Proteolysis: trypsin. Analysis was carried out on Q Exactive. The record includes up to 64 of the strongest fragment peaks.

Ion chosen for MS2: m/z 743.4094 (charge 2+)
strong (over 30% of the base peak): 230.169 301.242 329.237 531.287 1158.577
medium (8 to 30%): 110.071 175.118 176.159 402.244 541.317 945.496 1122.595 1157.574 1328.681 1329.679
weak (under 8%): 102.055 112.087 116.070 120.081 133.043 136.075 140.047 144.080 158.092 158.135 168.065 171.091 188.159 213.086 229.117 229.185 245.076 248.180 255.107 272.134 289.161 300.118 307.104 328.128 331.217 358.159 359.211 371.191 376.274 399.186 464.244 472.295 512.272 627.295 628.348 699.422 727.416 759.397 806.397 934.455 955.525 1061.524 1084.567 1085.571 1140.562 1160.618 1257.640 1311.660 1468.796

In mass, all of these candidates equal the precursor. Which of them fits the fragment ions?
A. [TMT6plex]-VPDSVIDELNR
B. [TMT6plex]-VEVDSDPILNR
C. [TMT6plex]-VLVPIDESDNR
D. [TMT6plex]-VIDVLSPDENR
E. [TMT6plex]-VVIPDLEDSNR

A, [TMT6plex]-VPDSVIDELNR.

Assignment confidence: near certain
Interpreted peaks:
- 102.055: imm(E)
- 112.087: imm(R-NH3)
- 158.092: y1-NH3
- 175.118: y1
- 213.086: internal-PD
- 229.117: internal-ID
- 230.169: intact tag
- 245.076: internal-DE
- 272.134: y2-NH3
- 289.161: y2
- 300.118: internal-PDS
- 301.242: a1
- 329.237: b1
- 358.159: internal-IDE
- 399.186: internal-PDSV
- 402.244: y3
- 464.244: y8-H2O^2
- 512.272: internal-PDSVI
- 531.287: y4
- 541.317: b3
- 627.295: internal-PDSVID
- 628.348: b4
- 699.422: a5
- 727.416: b5
- 759.397: y6
- 945.496: y8
- 955.525: b7
- 1084.567: b8
- 1157.574: y10